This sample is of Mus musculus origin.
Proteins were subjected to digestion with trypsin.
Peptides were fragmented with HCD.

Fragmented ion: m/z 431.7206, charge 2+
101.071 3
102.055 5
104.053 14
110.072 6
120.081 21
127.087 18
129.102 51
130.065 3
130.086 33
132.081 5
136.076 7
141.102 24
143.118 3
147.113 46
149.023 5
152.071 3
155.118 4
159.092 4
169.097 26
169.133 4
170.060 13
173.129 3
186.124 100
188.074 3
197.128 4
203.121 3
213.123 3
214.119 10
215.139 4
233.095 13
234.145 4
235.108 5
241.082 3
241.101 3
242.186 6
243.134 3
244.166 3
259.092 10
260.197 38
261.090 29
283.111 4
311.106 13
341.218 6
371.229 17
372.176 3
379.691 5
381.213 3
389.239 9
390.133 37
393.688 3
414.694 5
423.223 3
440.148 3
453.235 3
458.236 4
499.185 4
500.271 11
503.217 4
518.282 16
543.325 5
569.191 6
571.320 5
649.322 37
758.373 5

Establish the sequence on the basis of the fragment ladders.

With a charge of 2+, the precursor at m/z 431.7206 amounts to 861.427 Da as a neutral molecule.

The y series goes from the C-terminus, and its starting value is water plus a proton (19.018):
y1 147.113: +128.095 = K
y2 260.197: +113.084 = L/I
y3 389.239: +129.042 = E
y4 518.282: +129.043 = E
y5 649.322: +131.040 = M
Remaining mass between the last y ion and MH+: 213.11 = a gap (could be G + R, or N + V, in either order)

Result: (213.11 Da)MEELK, incomplete where a mass is shown. L is written for L/I.

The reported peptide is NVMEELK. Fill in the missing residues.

213.11 = NV (calculated 213.111)
Its calculated mass is 861.427 Da, and the precursor gives 861.427.

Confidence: very high, 99%
Annotation: immonium E 102.055, immonium M 104.053, y1-H2O 129.102, y1-NH3 130.086, y1 147.113, a2 186.124, b2 214.119, internal EL-CO 215.139, internal ME-CO 233.095, internal EE-H2O 241.082, y2-H2O 242.186, internal EL 243.134, internal EE 259.092, y2 260.197, internal ME 261.090, y3-H2O 371.229, internal EEL 372.176, y3 389.239, internal MEE 390.133, y4-H2O 500.271, internal MEEL 503.217, y4 518.282, y5 649.322